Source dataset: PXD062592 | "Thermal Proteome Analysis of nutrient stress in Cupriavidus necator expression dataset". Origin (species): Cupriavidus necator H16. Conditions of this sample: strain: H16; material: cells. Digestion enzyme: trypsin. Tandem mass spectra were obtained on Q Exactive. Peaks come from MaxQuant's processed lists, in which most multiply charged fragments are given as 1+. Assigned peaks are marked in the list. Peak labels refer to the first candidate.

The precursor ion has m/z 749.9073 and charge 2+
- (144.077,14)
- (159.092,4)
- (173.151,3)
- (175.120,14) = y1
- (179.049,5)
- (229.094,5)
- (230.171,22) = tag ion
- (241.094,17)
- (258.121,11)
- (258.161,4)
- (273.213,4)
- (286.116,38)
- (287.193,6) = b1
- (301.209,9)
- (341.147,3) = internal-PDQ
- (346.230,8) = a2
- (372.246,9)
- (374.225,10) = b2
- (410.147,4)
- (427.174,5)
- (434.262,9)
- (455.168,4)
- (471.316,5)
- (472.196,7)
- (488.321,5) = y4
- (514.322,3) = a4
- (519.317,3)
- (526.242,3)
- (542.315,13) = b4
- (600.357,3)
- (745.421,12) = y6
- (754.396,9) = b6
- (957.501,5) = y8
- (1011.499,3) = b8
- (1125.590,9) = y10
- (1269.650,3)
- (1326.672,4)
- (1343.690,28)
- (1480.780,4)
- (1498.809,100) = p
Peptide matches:
1) [+229.1629]-GSPAPDQETLVR [near certain, 99%]
Modifications: a TMT 6/10/11-plex tag on the N-terminus | Elemental formula: C61[13C]4H108N17[15N]O22 | Monoisotopic mass: 1497.7990 Da | Intensity explained: 52% | Bond coverage: 6 of 11 | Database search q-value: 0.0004 | Neutral mass: 1497.800 Da | Order not shown by the fragments: P3-A4, P5-D6, Q7-E8, T9-V11